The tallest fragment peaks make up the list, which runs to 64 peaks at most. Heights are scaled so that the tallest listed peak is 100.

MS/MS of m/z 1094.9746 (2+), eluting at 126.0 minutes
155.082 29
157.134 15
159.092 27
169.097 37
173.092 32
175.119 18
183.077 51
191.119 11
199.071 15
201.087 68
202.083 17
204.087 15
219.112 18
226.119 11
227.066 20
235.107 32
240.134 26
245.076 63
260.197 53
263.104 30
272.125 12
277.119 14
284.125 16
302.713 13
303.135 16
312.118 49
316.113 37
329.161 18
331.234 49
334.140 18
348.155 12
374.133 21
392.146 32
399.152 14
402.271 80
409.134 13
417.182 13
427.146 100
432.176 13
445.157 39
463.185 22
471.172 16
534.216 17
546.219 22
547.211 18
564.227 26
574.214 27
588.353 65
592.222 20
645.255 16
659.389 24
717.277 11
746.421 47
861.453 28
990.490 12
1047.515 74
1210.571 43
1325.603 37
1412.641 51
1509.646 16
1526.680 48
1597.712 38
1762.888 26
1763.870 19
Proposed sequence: EAEDFANSDYGEDSAWAALK
Confidence: high
Monoisotopic mass: 2187.9233 Da | Organism: Caenorhabditis elegans
Labelled peaks: 427.146 b4-18; 402.271 y4; 1047.515 y10; 201.087 b2; 588.353 y5; 245.076 internal ED; 260.197 y2; 1412.641 y13; 183.077 b2-18; 312.118 b3-18; 331.234 y3; 1526.680 y14; 746.421 y7; 1210.571 y11; 445.157 b4; 1597.712 y15; 1325.603 y12; 316.113 internal AED; 173.092 a2; 235.107 internal DF-28; 392.146 internal EDF; 263.104 internal DF; 861.453 y8; 159.092 Imm-W; 574.214 b5-18; 564.227 a5; 659.389 y6; 463.185 internal AEDF; 374.133 internal EDF-18; 227.066 internal ED-18; 592.222 b5; 334.140 internal DFA; 329.161 internal AWA; 219.112 internal FA; 202.083 internal NS; 1509.646 y14-17; 645.255 b6-18; 990.490 y9; 191.119 internal FA-28

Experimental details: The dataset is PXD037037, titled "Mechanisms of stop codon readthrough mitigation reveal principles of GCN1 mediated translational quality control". The study covers Caenorhabditis elegans and Homo sapiens. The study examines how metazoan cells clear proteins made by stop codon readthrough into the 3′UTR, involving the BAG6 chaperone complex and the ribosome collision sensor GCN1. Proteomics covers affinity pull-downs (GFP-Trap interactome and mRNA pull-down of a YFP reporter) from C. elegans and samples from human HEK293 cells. Proteins were digested with trypsin. The instrument was Q Exactive HF, and the fragmentation method was HCD.